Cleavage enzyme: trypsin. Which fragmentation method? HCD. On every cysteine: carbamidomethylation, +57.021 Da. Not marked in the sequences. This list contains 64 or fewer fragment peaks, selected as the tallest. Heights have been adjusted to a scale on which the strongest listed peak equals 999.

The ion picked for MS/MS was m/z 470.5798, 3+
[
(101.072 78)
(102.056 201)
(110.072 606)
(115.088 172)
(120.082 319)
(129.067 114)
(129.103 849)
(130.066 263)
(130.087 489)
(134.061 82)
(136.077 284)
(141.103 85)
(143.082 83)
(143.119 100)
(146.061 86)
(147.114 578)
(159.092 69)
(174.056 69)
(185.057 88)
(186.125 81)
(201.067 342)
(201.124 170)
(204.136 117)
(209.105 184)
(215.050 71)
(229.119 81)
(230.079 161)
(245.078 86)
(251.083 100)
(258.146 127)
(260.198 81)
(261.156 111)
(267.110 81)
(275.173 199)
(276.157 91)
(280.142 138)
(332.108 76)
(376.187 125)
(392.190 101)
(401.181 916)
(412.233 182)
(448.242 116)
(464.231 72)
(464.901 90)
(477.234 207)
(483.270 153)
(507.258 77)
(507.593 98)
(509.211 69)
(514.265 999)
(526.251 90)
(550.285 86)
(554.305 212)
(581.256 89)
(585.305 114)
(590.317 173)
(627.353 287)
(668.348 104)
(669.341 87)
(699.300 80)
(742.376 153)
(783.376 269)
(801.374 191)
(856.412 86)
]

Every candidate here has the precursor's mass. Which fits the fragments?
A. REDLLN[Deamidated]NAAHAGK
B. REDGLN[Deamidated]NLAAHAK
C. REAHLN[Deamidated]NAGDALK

Choice A (REDLLN[Deamidated]NAAHAGK).

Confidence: 95%
Peak assignments: y1 +K at 147.114 | y2 +G at 204.136 | y3 +A at 275.173 | y4 +H at 412.233 | y5 +A at 483.270 | y6 +A at 554.305 | y7 +N at 668.348 | y8 +N[Deamidated] at 783.376 | y8^2 at 392.190 | b3 +RED at 401.181 | b4 +L at 514.265 | b5 +L at 627.353 | b6 +N[Deamidated] at 742.376 | b7 +N at 856.412 | b8^2 +A at 464.231 | y1-18 at 129.103 | y1-17 at 130.087 | y2-18 at 186.125 | y3-17 at 258.146 | parent-17^3 at 464.901 | internal AG-28 at 101.072 | internal AA-28 at 115.088 | internal AG at 129.067 | internal AA at 143.082 | internal DL-28 at 201.124 | internal AH at 209.105 | internal DL at 229.119 | internal N[Deamidated]N at 230.079 | internal ED at 245.078 | internal AAH at 280.142 | E immonium at 102.056 | H immonium at 110.072